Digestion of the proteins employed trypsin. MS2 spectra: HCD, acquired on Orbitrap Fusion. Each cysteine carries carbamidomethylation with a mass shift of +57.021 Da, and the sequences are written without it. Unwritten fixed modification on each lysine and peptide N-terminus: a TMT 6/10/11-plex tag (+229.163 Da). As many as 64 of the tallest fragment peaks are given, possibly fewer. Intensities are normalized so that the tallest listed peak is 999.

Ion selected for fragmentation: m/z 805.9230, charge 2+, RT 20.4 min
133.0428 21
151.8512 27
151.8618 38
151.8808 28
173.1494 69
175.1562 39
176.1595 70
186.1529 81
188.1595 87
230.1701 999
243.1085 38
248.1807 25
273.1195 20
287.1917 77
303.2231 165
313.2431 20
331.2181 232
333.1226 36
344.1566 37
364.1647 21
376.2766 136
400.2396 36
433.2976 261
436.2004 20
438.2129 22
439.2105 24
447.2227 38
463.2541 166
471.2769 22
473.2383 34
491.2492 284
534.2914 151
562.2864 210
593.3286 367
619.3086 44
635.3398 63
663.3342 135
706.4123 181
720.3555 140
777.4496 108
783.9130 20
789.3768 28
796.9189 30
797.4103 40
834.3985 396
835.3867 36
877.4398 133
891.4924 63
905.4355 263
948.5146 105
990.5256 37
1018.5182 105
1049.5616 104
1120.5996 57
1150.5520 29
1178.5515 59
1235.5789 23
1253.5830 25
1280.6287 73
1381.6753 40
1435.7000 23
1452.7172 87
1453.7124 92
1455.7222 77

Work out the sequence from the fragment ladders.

Precursor m/z 805.9230, charge 2+, neutral mass 1609.831 Da.

y series, read from the C-terminus, starting from water plus a proton (19.018):
y1 376.2766: +357.2588 = K(+229.16)
y2 433.2976: +57.0210 = G
y3 593.3286: +160.0310 = C(+57.02)
y4 706.4123: +113.0837 = L/I
y5 777.4496: +71.0373 = A
y6 891.4924: +114.0428 = N
y7 948.5146: +57.0222 = G
y8 1049.5616: +101.0470 = T
y9 1120.5996: +71.0380 = A
y10 1280.6287: +160.0291 = C(+57.02)
Between the last y ion and the whole peptide (MH+): 330.21 = T with the terminal +229.16

The b-ion series, read from the N-terminus, with a start of 1.007 (one proton):
b1 331.2181: +330.2108 = T with the terminal +229.16
b2 491.2492: +160.0311 = C(+57.02)
b3 562.2864: +71.0372 = A
b4 663.3342: +101.0478 = T
b5 720.3555: +57.0213 = G
b6 834.3985: +114.0430 = N
b7 905.4355: +71.0370 = A
b8 1018.5182: +113.0827 = L/I
b9 1178.5515: +160.0333 = C(+57.02)
b10 1235.5789: +57.0274 = G
Mass difference, last b ion to MH+ minus H2O: 357.25 = K(+229.16)

Sequence matched: TCATGNALCGK (theoretical mass 1609.832 Da). Note that the steps do not separate L from I.

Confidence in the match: 99%
Assignments:
133.04 imm C(cam)
230.17 tag ion
243.11 int(GNA)
273.12 int(TGN)
303.22 a1
331.22 b1
333.12 int(CAT)
344.16 int(ATGN)
376.28 y1
433.30 y2
463.25 a2
473.24 b2-H2O
491.25 b2
534.29 a3
562.29 b3
593.33 y3
635.34 a4
663.33 b4
706.41 y4
720.36 b5
777.45 y5
796.92 prec-H2O++
797.41 prec-NH3++
834.40 b6
877.44 a7
891.49 y6
905.44 b7
948.51 y7
990.53 a8
1018.52 b8
1049.56 y8
1120.60 y9
1150.55 a9
1178.55 b9
1235.58 b10
1280.63 y10